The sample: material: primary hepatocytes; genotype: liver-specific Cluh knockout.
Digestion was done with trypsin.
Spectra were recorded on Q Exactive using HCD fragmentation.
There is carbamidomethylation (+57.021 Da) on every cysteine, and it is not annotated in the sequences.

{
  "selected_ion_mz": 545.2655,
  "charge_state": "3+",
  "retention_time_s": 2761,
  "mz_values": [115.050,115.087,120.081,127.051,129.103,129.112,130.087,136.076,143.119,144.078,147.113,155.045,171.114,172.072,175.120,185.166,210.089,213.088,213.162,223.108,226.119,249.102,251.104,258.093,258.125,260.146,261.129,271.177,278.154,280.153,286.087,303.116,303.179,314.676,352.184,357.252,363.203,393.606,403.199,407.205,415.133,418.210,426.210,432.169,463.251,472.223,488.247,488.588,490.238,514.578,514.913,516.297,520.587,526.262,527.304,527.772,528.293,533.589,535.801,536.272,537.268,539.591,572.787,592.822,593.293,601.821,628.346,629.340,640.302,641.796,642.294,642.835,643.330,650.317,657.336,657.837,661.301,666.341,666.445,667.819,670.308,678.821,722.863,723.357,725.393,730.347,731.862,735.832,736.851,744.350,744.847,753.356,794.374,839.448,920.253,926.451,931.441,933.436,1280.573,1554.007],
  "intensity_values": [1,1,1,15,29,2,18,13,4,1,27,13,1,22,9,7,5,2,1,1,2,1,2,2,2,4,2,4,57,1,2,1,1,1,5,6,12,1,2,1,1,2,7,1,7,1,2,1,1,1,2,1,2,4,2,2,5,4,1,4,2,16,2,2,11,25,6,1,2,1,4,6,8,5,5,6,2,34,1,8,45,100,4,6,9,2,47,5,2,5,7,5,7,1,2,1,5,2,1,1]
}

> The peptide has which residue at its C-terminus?
Lysine, symbol K.

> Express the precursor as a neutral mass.
1632.775 Da = 3 × (m/z − 1.00728).

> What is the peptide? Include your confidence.
GNMELRTEGRPDMK [high, 99%]

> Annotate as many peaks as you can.
147.11 = y1 +K | 278.15 = y2 +M | 490.24 = y4 +PD | 352.18 = y6++ +GR | 933.44 = y8 +TE | 601.82 = y10++ +LR | 666.34 = y11++ +E | 731.86 = y12++ +M | 488.25 = y12+++ | 526.26 = y13+++ +N | 172.07 = b2 +GN | 303.12 = b3 +M | 931.44 = b8 | 572.79 = b10++ +GR | 678.82 = b12++ +PD | 744.35 = b13++ +M | 129.10 = y1-H2O | 130.09 = y1-NH3 | 260.15 = y2-H2O | 261.13 = y2-NH3 | 472.22 = y4-H2O | 536.27 = y9-H2O++ | 592.82 = y10-H2O++ | 657.34 = y11-H2O++ | 657.84 = y11-NH3++ | 722.86 = y12-H2O++ | 723.36 = y12-NH3++ | 155.05 = b2-NH3 | 286.09 = b3-NH3 | 415.13 = b4-NH3 | 670.31 = b12-NH3++ | 735.83 = b13-NH3++ | 144.08 = a2 | 539.59 = prec-NH3+++ | 213.09 = internal PD | 426.21 = internal GRPD | 744.85 = b13++ 13C